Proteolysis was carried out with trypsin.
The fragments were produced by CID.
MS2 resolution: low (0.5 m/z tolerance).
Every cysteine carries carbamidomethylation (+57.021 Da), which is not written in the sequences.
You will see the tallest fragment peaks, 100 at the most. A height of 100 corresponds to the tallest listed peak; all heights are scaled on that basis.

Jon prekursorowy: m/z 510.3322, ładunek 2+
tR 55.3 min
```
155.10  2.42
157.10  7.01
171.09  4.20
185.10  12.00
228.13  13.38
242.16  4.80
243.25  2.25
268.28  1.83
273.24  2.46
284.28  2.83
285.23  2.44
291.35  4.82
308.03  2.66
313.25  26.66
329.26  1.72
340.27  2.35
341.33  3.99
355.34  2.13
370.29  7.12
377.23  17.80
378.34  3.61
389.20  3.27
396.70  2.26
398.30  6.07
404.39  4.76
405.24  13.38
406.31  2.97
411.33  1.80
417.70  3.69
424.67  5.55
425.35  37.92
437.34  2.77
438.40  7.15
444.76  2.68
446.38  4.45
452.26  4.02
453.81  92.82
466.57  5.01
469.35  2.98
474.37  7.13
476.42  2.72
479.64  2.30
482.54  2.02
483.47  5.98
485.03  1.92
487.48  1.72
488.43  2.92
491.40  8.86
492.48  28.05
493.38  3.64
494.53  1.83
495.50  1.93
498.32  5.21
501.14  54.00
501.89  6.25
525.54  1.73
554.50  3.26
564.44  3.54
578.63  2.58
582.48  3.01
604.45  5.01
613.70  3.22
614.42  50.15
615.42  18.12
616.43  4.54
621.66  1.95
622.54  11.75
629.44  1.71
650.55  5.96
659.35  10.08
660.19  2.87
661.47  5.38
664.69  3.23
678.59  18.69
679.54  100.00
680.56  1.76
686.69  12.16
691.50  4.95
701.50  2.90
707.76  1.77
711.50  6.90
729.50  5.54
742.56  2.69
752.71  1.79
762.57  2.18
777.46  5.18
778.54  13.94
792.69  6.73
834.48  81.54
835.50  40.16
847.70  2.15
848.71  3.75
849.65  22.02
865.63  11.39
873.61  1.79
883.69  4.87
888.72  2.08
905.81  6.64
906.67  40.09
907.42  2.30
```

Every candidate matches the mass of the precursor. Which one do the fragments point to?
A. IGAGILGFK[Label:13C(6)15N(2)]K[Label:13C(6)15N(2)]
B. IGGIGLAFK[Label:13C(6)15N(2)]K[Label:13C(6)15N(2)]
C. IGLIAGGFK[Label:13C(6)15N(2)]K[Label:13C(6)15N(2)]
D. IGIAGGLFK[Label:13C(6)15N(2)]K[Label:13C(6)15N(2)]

B fits best. Matched b and y ions stand at 15 for A, 19 for B, 14 for C and 14 for D.

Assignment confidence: firm
What each peak is: 679.54 y6 | 453.81 y9++ | 501.14 p-H2O++ | 906.67 y9 | 425.35 y8++ | 492.48 y4-NH3 | 313.25 a4 | 849.65 y8 | 228.13 b3 | 622.54 y5 | 865.63 b9 | 491.40 y4-H2O | 438.40 y3 | 711.50 b8-H2O | 792.69 y7 | 398.30 b5 | 729.50 b8 | 291.35 y2 | 341.33 b4 | 564.44 b7-H2O | 582.48 b7 | 847.70 b9-H2O | 680.56 y6 iso1